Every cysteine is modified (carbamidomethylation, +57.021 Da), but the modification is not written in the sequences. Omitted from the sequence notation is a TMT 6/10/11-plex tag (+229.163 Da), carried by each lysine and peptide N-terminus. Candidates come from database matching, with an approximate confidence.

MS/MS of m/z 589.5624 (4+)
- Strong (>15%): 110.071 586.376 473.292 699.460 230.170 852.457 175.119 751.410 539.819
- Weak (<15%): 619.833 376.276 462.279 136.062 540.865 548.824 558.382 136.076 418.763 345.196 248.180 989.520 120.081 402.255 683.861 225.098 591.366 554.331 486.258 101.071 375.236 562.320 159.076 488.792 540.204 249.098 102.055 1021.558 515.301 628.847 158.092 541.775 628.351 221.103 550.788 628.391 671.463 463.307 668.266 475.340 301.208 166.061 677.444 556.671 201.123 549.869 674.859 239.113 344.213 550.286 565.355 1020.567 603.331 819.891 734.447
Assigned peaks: y(1) = 175.119, y(3) = 375.236, y(6) = 751.410, y(7) = 852.457, y(8) = 989.520, b(1) = 301.208, b(2) = 402.255, b(3) = 473.292, b(4) = 586.376, b(5) = 699.460, b(6) 2+ = 418.763, b(7) 2+ = 462.279, b(9) 2+ = 562.320, b(10) 2+ = 619.833, b(11) 2+ = 683.861, y(1)-NH3 = 158.092, y(8)-H2O 2+ = 486.258, y(9)-H2O 2+ = 550.286, y(14)-H2O 2+ = 819.891, b(8)-H2O 2+ = 488.792, b(11)-H2O 2+ = 674.859, a(4) = 558.382, a(5) = 671.463, SA internal = 159.076, VT internal = 201.123, HT-H2O internal = 221.103, HS internal = 225.098, HT internal = 239.113, imm(Q) = 101.071, imm(E) = 102.055, imm(H) = 110.071, imm(Y) = 136.076, tag ion = 230.170, y(9)-H2O 2+ M+1 = 550.788
Likeliest peptide: ATALLHSAEDQHTYNVTVR, 99%
Calculated monoisotopic mass: 2354.2182 Da | Precursor mass error: +1.0 ppm | Explained intensity: 74% | Cleavages seen: 14 of 18 | Precursor neutral mass: 2354.220 Da | Order not fixed by the main ion series: A8-E9, Y14-V16, T17-V18

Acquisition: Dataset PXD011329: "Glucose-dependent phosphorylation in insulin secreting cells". The origin of the sample is Rattus norvegicus. Peptides were produced with trypsin as the protease. Analysis was carried out on LTQ Orbitrap Elite.